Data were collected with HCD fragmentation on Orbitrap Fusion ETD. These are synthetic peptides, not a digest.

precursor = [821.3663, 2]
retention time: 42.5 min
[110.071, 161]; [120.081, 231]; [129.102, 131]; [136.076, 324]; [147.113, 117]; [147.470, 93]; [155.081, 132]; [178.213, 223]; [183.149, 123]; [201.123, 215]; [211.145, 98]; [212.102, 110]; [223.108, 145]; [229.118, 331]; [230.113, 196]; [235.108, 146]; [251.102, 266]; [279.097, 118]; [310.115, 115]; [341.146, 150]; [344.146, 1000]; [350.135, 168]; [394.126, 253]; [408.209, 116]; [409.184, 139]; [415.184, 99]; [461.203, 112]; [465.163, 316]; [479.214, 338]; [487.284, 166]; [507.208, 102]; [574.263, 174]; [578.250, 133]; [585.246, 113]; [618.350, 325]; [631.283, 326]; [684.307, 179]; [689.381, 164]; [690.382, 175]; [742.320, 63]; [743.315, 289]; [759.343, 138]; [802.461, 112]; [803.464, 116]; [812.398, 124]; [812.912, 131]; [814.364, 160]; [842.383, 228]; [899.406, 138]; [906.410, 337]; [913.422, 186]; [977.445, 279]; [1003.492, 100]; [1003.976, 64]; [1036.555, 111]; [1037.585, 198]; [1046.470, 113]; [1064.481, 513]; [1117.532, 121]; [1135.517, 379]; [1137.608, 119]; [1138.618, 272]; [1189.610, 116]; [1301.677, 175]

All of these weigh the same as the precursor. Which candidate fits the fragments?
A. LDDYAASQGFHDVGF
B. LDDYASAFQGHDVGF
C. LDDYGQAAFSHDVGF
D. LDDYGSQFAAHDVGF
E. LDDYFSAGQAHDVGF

The answer is B.

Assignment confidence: 0.99
Matched peaks: 223.108 y2; 574.263 y5; 631.283 y6; 759.343 y7; 906.410 y8; 977.445 y9; 1064.481 y10; 1135.517 y11; 229.118 b2; 344.146 b3; 507.208 b4; 578.250 b5; 742.320 y7-NH3; 1046.470 y10-H2O; 201.123 a2; 479.214 a4; 212.102 int. ASA-H2O; 230.113 int. ASA; 235.108 int. YA; 251.102 int. DY-CO; 279.097 int. DY; 310.115 int. GHD; 350.135 int. DYA; 394.126 int. DDY; 409.184 int. GHDV; 465.163 int. DDYA; 110.071 immonium H; 120.081 immonium F; 136.076 immonium Y